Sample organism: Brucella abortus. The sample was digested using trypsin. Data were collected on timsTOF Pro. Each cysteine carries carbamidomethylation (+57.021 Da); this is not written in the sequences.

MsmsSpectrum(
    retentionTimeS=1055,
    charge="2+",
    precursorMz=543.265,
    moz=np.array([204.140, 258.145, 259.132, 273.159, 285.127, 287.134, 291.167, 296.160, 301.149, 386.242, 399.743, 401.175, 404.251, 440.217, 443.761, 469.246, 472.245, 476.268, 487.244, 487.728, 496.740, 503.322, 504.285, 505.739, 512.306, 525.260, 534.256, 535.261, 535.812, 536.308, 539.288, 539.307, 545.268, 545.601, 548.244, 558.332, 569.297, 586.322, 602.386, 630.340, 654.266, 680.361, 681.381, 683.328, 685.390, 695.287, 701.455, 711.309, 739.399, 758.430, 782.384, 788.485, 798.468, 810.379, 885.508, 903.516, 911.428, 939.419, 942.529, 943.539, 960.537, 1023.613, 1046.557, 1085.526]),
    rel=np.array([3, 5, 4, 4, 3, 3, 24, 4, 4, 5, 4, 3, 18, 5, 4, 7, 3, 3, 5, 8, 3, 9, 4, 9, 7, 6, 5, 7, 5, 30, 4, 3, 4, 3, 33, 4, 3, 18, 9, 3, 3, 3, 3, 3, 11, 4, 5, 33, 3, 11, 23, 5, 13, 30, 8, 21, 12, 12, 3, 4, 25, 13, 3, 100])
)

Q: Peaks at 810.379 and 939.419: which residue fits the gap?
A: The interval measures 129.040 and matches glutamate (E), residue mass 129.043.

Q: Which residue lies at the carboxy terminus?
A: K (lysine).

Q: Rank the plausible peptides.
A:
1) RFEDYVEK	0.95

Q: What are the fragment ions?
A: 548.244 is b4+ | 711.309 is b5+ | 810.379 is b6+ | 939.419 is b7+ | 258.145 is y2-H2O+ | 259.132 is y2-NH3+ | 911.428 is y7-H2O+ | 782.384 is a6+ | 534.256 is precursor-H2O++ | 1085.526 is precursor+

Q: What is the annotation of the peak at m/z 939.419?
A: The peak at m/z 939.419 is assigned to b7+, which represents the first 7 residues (RFEDYVE), charge 1+.

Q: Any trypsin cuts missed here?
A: 1: after R1.

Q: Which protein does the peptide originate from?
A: Glycine--tRNA ligase beta subunit (glyS, Q57EW1), residues 205 to 212.

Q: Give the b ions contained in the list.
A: b4, b5, b6 and b7.